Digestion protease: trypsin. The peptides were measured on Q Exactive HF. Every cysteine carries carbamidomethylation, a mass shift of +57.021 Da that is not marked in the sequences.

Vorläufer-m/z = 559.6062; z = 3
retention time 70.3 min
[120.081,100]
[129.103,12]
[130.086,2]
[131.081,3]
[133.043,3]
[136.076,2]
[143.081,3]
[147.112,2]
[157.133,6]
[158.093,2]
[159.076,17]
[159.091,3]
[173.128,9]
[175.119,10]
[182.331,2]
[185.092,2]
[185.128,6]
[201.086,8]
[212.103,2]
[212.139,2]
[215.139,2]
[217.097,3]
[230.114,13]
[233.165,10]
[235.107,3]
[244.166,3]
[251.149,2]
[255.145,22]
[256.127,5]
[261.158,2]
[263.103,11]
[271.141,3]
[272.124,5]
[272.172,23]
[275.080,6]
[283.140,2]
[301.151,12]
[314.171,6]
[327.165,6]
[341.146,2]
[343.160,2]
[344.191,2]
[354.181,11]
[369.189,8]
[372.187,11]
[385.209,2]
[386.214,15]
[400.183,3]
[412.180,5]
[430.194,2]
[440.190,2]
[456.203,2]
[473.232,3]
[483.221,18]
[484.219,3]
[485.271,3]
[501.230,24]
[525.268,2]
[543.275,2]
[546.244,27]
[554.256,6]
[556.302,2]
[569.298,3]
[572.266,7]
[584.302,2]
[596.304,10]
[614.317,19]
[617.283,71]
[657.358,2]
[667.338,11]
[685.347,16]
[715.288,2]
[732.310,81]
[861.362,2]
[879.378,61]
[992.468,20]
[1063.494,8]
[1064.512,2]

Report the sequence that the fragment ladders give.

Neutral precursor mass: 1675.797 Da, from m/z 559.6062 at charge 3+.

For the y series, read from the C-terminus and start from water plus a proton (19.018):
y1 175.119: +156.101 = R
y2 272.172: +97.053 = P
y3 386.214: +114.042 = N
y4 546.244: +160.030 = C(+57.02)
y5 617.283: +71.039 = A
y6 732.310: +115.027 = D
y7 879.378: +147.068 = F
y8 992.468: +113.090 = L/I
y9 1063.494: +71.026 = A
What remains between the final y ion and the whole peptide (MH+)? 613.31 = an unassigned stretch

Stepping through the b ions from the N-terminus, beginning from a proton (1.007):
b2 159.076: +158.069 = possibly A + S, or G + T
b3 230.114: +71.038 = A
b4 301.151: +71.037 = A
b5 372.187: +71.036 = A
b6 501.230: +129.043 = E
b7 614.317: +113.087 = L/I
b8 685.347: +71.030 = A

The steps fix [gap 158.069]AAAELALFDACNPR, where a mass stands for residues that they leave open. Each L may be isoleucine.

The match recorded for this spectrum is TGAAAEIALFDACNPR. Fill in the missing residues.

The gap of 158.069 is TG, calculated 158.069.
Calculated mass 1675.799 Da; observed 1675.797 Da.

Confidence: 99%
Annotation: [(120.081, "imm(F)"), (131.081, "a2"), (133.043, "imm(C(cam))"), (143.081, "int AA"), (157.133, "int IA-28"), (158.093, "y1-17"), (159.076, "b2"), (175.119, "y1"), (185.128, "int IA"), (201.086, "int AE"), (212.103, "b3-18"), (230.114, "b3"), (233.165, "int LF-28"), (235.107, "int FD-28"), (255.145, "y2-17"), (261.158, "int LF"), (263.103, "int FD"), (271.141, "int GAAA"), (272.124, "int AAE"), (272.172, "y2"), (275.080, "int CN"), (283.140, "b4-18"), (301.151, "b4"), (314.171, "int AEI"), (343.160, "int AAAE"), (344.191, "a5"), (354.181, "b5-18"), (369.189, "y3-17"), (372.187, "b5"), (385.209, "int AAEI"), (386.214, "y3"), (440.190, "y7^2"), (473.232, "a6"), (483.221, "b6-18"), (501.230, "b6"), (546.244, "y4"), (596.304, "b7-18"), (614.317, "b7"), (617.283, "y5"), (657.358, "a8"), (667.338, "b8-18"), (685.347, "b8"), (715.288, "y6-17"), (732.310, "y6"), (861.362, "y7-18"), (879.378, "y7"), (992.468, "y8"), (1063.494, "y9")]